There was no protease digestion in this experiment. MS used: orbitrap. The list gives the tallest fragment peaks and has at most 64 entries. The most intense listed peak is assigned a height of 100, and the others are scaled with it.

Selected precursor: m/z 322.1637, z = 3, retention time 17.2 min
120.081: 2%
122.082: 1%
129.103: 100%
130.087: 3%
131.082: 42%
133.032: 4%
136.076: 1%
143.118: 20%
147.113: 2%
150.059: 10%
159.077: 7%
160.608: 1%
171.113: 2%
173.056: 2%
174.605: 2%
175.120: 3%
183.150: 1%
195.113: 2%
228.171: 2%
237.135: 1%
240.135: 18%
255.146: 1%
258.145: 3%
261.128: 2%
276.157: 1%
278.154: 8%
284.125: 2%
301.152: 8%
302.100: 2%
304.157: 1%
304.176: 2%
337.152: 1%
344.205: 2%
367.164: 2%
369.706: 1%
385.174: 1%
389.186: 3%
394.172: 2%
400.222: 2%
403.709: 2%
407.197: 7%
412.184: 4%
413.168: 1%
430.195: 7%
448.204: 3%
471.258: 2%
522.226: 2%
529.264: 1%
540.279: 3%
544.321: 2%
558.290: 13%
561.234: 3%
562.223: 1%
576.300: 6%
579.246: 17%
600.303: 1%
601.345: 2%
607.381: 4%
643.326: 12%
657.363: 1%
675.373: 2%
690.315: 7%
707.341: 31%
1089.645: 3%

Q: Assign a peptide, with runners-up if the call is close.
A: SAVKGDEKM [99%]

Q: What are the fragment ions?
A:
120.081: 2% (unassigned)
122.082: 1% (unassigned)
129.103: 100% (unassigned)
130.087: 3% (unassigned)
131.082: 42% (a2)
133.032: 4% (unassigned)
136.076: 1% (unassigned)
143.118: 20% (int(AV-CO))
147.113: 2% (unassigned)
150.059: 10% (y1)
159.077: 7% (b2)
160.608: 1% (unassigned)
171.113: 2% (int(AV))
173.056: 2% (int(GD))
174.605: 2% (unassigned)
175.120: 3% (unassigned)
183.150: 1% (unassigned)
195.113: 2% (unassigned)
228.171: 2% (int(VK))
237.135: 1% (unassigned)
240.135: 18% (b3-H2O)
255.146: 1% (unassigned)
258.145: 3% (b3)
261.128: 2% (y2-NH3)
276.157: 1% (unassigned)
278.154: 8% (y2)
284.125: 2% (unassigned)
301.152: 8% (int(KGD))
302.100: 2% (int(GDE))
304.157: 1% (unassigned)
304.176: 2% (unassigned)
337.152: 1% (unassigned)
344.205: 2% (unassigned)
367.164: 2% (unassigned)
369.706: 1% (unassigned)
385.174: 1% (unassigned)
389.186: 3% (y3-H2O)
394.172: 2% (unassigned)
400.222: 2% (int(VKGD))
403.709: 2% (y7++)
407.197: 7% (y3)
412.184: 4% (unassigned)
413.168: 1% (unassigned)
430.195: 7% (int(KGDE))
448.204: 3% (unassigned)
471.258: 2% (unassigned)
522.226: 2% (y4)
529.264: 1% (unassigned)
540.279: 3% (b6-H2O)
544.321: 2% (unassigned)
558.290: 13% (b6)
561.234: 3% (y5-H2O)
562.223: 1% (y5-NH3)
576.300: 6% (unassigned)
579.246: 17% (y5)
600.303: 1% (unassigned)
601.345: 2% (unassigned)
607.381: 4% (unassigned)
643.326: 12% (unassigned)
657.363: 1% (unassigned)
675.373: 2% (unassigned)
690.315: 7% (y6-NH3)
707.341: 31% (y6)
1089.645: 3% (unassigned)